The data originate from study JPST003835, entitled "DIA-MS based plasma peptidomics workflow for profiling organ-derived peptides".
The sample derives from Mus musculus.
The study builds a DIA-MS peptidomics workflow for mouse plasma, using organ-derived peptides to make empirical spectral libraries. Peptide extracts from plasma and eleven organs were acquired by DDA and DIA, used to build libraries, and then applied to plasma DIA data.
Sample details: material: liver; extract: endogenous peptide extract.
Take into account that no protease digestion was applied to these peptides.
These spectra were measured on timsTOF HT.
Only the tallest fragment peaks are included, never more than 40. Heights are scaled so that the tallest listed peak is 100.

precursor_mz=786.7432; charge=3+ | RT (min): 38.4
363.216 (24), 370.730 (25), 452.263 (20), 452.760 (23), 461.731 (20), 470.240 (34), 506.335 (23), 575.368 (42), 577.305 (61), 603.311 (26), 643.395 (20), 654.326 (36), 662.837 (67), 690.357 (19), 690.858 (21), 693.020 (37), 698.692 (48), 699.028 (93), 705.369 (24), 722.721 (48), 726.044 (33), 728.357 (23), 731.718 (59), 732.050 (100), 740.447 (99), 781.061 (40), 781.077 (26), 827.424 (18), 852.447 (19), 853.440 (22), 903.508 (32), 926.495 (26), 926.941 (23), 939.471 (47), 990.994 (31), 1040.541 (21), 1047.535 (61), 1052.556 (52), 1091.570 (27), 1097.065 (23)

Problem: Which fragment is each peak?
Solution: 740.447 y6, 662.837 b12 2+, 1047.535 b18 2+, 577.305 b5, 1052.556 b9, 939.471 b8, 575.368 int. PHKLV, 781.061 precursor-NH3 3+, 654.326 b12-NH3 2+, 470.240 b8 2+, 903.508 y7, 990.994 b17 2+, 1091.570 y9, 603.311 y10 2+, 370.730 y6 2+, 705.369 b6, 363.216 int. PHK, 506.335 y4, 728.357 b13 2+, 1097.065 b19 2+, 452.760 y7 2+ isotope, 926.941 b16 2+, 452.263 y7 2+, 461.731 b8-NH3 2+, 643.395 y5, 852.447 b7, 827.424 y14 2+

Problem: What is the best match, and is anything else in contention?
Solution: GYLRSQFSLTNGMYPHKLVF
Posterior probability: 0.99

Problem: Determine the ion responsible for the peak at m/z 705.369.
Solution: m/z 705.369 represents b6, namely the first 6 residues (GYLRSQ), charge 1+.

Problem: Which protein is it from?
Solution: Large ribosomal subunit protein eL6 (Rpl6, P47911), residues 277 to 296.

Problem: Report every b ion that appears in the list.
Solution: b5, b6, b7, b8, b9, b12, b13, b16, b17, b18 and b19.